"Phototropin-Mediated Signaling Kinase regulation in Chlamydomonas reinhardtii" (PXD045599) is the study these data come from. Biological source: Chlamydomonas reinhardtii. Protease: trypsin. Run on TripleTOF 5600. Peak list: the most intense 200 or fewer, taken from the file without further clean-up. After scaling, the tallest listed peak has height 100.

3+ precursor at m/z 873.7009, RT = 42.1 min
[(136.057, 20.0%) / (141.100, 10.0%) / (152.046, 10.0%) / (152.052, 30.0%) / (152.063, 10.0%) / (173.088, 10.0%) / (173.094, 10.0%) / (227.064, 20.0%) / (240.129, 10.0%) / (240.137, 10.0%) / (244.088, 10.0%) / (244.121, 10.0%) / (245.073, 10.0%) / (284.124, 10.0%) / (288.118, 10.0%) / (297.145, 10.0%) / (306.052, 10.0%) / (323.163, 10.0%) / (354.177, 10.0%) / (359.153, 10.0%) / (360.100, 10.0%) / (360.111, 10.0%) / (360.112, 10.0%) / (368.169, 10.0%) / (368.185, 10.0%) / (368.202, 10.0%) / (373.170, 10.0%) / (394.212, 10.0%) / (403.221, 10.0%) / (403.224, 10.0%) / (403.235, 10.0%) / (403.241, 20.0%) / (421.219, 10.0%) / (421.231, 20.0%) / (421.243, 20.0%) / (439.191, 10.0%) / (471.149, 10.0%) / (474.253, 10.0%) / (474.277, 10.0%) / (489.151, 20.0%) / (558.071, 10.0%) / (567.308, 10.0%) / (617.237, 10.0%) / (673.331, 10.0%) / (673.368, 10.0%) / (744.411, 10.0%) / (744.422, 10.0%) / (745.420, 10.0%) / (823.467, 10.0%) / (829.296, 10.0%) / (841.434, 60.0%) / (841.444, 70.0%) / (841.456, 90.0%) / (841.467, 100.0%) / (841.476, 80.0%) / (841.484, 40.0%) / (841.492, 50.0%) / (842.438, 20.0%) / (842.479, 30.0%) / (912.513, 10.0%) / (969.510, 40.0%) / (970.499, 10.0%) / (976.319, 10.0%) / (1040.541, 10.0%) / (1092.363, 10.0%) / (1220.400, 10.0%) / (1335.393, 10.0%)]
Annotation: 173.09 is b(2), 373.17 is b(4), 403.24 is y(5), 421.23 is y(10)++, 617.24 is b(6), 673.37 is y(8), 744.41 is y(9), 829.30 is b(8)-H2O, 841.46 is y(10), 969.51 is y(12), 976.32 is b(9), 1040.54 is y(13), 1220.40 is b(11)
Putative peptide: TAAEEDDDEDEDEDAGAPAAQAGAGAK - 90%
Elemental formula: C102H155N29O52 | Explained intensity: 20% | Cleavages seen: 11 of 26 | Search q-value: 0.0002 | Source protein: Uncharacterized protein (CHLRE_07g349850v5, A0A2K3DL96) | Location: 66-92 | Taxon: Chlamydomonas reinhardtii | Residues the ladder does not order: T1-A2, A3-E4, E5-D6, D7-E9, D10-E11, D12-D14, G16-A17, A20-A22, G23-K27